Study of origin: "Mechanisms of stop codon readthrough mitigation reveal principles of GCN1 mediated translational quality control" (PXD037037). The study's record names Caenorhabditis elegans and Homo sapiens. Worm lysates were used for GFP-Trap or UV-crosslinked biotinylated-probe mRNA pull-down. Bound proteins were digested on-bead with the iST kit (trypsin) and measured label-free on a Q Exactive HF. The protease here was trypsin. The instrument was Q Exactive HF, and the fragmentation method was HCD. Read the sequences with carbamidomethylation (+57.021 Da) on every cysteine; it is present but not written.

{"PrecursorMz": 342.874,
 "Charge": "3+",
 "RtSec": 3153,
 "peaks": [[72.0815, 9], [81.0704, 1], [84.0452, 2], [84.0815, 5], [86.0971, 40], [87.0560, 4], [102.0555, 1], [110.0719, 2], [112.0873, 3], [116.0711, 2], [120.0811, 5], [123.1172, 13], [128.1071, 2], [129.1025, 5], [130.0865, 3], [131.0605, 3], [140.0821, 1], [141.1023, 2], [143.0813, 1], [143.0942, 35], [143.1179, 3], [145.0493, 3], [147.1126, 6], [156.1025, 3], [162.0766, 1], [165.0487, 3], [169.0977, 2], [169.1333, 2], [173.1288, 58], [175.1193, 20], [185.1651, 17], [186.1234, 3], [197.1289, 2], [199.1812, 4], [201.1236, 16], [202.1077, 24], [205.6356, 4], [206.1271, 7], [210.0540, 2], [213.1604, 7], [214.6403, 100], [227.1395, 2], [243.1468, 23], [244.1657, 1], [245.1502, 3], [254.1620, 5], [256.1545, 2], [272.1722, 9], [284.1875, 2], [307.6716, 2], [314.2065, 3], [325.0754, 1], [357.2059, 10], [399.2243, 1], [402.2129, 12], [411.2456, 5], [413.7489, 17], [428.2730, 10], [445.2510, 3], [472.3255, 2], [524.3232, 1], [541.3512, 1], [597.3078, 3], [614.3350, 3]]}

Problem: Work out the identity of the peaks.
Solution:
ion	m/z
y1	175.1193
y3	428.2730
y3^2+	214.6403
y5	614.3350
y5^2+	307.6716
y6^2+	357.2059
y7^2+	413.7489
b2	201.1236
b3	314.2065
y3-17	411.2456
y3-17^2+	206.1271
y5-17	597.3078
a2	173.1288
LV-28 internal	185.1651
LV internal	213.1604
PR internal	254.1620
LVAD internal	399.2243
V immonium	72.0815
L/I immonium	86.0971
R-17 immonium	112.0873

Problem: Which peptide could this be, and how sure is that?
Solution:
1. SLLVADPRR [0.98]

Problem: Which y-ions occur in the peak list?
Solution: y1, y3, y5, y6 and y7.

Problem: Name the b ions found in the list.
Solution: b2 and b3.